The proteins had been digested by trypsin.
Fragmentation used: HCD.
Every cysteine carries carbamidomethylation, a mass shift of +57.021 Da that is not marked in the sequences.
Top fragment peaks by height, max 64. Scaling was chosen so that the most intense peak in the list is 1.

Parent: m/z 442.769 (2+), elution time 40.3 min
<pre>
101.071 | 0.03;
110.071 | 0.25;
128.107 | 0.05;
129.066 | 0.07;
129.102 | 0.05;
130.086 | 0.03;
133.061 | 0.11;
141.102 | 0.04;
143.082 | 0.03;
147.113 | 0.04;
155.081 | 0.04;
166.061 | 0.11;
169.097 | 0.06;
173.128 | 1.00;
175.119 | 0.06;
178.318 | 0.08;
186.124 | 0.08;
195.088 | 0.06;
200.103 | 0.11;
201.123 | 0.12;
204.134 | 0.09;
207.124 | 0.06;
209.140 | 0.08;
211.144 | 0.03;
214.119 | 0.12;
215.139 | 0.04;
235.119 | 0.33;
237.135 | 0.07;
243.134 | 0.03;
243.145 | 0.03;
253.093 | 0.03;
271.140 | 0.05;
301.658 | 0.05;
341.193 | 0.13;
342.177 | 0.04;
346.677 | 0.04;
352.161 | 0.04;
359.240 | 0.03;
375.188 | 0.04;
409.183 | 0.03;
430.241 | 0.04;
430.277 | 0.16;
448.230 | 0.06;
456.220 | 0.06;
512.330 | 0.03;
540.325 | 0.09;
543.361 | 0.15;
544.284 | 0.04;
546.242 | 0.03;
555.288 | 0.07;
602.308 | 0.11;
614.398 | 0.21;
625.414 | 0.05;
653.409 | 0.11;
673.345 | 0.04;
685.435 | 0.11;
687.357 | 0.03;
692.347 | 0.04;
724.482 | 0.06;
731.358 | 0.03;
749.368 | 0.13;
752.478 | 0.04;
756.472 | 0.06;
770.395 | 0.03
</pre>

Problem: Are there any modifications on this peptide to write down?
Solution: No modifications to list.

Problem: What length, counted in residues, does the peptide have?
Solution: Length: 10 residues.

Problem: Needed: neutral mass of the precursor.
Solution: 883.523 Da [(m/z − 1.00728) × 2].

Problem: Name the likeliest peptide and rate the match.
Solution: {"GAAAAIAAIR": "99%"}

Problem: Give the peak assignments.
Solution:
mz,ion
175.12,y1
359.24,y3
430.28,y4
543.36,y5
614.40,y6
685.44,y7
756.47,y8
129.07,b2
200.10,b3
271.14,b4
342.18,b5
101.07,a2
243.15,a4
Probable second peptide in the scan: SLPHVNVGTIGHVDHGK/4 at m/z 442.49, with y1 147.11, b2 201.12, y2 204.13, y3 341.19, y4 456.22, y5 555.29, y6 692.35, y7 749.37